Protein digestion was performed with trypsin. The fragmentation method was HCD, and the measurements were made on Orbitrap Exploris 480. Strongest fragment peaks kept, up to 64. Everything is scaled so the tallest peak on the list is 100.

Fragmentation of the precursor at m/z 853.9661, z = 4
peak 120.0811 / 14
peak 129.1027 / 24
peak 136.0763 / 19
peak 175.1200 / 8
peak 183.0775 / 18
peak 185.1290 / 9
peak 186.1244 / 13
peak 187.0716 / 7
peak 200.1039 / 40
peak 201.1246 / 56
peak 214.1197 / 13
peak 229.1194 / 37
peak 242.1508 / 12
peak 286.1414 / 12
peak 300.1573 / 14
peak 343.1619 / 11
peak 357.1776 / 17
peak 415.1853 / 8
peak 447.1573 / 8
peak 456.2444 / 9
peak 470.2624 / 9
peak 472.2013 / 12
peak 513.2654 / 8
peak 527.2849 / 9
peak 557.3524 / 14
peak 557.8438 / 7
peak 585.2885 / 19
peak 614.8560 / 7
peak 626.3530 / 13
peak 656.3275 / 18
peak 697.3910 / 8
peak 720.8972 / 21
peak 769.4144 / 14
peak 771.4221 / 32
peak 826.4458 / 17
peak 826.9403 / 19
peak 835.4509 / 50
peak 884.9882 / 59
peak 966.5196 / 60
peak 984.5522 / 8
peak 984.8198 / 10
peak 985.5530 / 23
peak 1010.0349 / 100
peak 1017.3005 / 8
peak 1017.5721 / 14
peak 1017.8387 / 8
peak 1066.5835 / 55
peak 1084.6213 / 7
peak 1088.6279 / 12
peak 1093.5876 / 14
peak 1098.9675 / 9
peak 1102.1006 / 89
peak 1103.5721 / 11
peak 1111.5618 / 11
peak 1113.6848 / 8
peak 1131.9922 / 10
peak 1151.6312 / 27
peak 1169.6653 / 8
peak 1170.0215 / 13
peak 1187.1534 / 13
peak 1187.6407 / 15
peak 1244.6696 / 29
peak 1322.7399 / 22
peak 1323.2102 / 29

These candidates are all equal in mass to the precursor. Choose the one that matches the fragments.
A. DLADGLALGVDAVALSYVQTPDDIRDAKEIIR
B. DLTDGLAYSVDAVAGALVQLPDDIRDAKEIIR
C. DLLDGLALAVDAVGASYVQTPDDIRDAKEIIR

It's A: DLADGLALGVDAVALSYVQTPDDIRDAKEIIR. The matched b and y ions number 23 for A, 6 for B and 10 for C.

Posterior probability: 0.90
Ions assigned: 136.08: Imm-Y; 175.12: y1; 185.13: internal LA; 187.07: internal AD; 201.12: a2; 229.12: b2; 242.15: internal GLA; 286.14: internal DGL; 300.16: b3; 343.16: internal GVDA; 357.18: internal LADG; 415.19: b4; 472.20: b5; 585.29: b6; 614.86: y10^2; 656.33: b7; 720.90: y12^2; 769.41: b8; 771.42: y13^2; 826.45: b9; 826.94: y14-NH3^2; 835.45: y14^2; 884.99: y15^2; 966.52: y16^2; 1010.03: y17^2; 1066.58: y18^2; 1093.59: y19-NH3^2; 1102.10: y19^2; 1111.56: b12; 1113.68: y9; 1151.63: y20^2; 1187.15: y21^2; 1244.67: y22^2